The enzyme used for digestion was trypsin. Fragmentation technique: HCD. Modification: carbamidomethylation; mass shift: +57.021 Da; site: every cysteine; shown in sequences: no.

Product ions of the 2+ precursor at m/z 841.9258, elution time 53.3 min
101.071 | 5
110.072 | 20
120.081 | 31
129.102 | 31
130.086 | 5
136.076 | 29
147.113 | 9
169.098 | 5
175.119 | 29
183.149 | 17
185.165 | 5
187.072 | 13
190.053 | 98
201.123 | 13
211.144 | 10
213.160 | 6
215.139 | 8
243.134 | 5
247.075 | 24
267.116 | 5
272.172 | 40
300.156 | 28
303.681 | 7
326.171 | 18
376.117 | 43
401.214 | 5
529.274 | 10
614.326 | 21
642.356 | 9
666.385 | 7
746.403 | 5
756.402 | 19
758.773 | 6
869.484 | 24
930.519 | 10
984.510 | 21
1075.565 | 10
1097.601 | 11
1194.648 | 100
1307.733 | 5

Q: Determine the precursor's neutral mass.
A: (m/z − 1.00728) × 2 = 1681.837 Da.

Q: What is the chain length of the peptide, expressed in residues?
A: 14 residues long.

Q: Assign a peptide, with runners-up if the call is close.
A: [+42.0106]-M[+15.9949]GELPLDINIQEPR
Estimated confidence: confident, 99%

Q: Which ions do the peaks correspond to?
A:
- y(1)+, 175.119
- y(2)+, 272.172
- y(3)+, 401.214
- y(4)+, 529.274
- y(5)+, 642.356
- y(6)+, 756.402
- y(7)+, 869.484
- y(8)+, 984.510
- y(9)+, 1097.601
- y(10)+, 1194.648
- y(11)+, 1307.733
- b(1)+, 190.053
- b(2)+, 247.075
- b(3)+, 376.117
- internal LP-CO, 183.149
- internal GE, 187.072
- internal LP, 211.144
- internal EL-CO, 215.139
- internal EL, 243.134
- internal GEL, 300.156
- internal PLD, 326.171
- internal PLDINI, 666.385
- imm Q, 101.071

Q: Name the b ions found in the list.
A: b1, b2 and b3.

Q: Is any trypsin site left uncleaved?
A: Zero.

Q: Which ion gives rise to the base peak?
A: The annotation at m/z 1194.648 is y(10)+, which stands for the last 10 residues (PLDINIQEPR), charge 1+.

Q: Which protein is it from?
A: Sideroflexin-3 (SFXN3, Q9BWM7, Homo sapiens), residues 1 to 14.